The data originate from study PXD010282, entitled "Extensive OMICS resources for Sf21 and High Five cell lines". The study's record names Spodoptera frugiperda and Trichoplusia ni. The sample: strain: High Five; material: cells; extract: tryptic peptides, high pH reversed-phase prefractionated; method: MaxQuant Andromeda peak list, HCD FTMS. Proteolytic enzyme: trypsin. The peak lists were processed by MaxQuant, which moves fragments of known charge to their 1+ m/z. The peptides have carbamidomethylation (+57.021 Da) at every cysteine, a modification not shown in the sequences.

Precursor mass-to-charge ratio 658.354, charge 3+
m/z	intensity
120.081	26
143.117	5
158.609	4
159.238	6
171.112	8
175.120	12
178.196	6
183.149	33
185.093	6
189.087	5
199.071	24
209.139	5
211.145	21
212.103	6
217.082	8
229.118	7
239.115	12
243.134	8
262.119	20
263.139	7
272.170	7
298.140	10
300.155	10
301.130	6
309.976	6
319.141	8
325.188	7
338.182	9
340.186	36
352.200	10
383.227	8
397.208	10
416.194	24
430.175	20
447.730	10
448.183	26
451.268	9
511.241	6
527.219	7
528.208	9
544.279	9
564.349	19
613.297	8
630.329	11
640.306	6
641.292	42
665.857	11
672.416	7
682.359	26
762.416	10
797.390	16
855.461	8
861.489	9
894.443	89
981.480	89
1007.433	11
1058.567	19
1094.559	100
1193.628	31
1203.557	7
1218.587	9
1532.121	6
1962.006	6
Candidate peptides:
* ESVIITHVISPDNFFVR (high)
Modifications: none
Elemental formula: C91H141N23O26
Calculated mass: 1972.0418 Da
Share of listed intensity explained: 53%
Protein: Uncharacterized protein LOC113501329 (LOC113501329, A0A7E5WBZ6)
Position in protein: 724-740
Residues whose order the peaks leave open: E1-S2, V3-T6, N13-V16
Assignments:
175.12: y1+
682.36: y5+
797.39: y6+
894.44: y7+
447.73: y7++
981.48: y8+
1094.56: y9+
1193.63: y10+
665.86: y11++
217.08: b2+
199.07: b2-H2O+
298.14: b3-H2O+
762.42: b7-H2O+
861.49: b8-H2O+
189.09: a2+
185.09: int SP
239.12: int TH
262.12: int NF
338.18: int THV
352.20: int ITH
451.27: int ITHV
120.08: immonium F